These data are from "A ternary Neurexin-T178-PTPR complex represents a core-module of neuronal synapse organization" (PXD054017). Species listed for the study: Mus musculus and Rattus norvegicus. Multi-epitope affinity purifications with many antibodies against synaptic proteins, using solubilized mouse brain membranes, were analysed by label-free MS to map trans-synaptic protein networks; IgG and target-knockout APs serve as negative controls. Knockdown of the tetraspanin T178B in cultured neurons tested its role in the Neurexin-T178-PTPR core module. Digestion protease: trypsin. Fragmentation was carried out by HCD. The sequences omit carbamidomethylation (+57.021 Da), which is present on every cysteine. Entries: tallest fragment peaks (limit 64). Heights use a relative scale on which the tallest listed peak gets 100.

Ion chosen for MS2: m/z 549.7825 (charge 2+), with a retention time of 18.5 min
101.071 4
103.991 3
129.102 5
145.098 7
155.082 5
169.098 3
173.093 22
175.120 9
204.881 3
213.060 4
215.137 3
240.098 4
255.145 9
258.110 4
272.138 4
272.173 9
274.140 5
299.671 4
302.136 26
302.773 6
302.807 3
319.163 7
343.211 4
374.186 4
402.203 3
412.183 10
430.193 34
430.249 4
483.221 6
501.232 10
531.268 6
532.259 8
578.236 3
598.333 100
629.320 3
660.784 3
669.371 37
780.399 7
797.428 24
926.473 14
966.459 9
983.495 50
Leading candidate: no confident match
Measured neutral mass: 1097.550 Da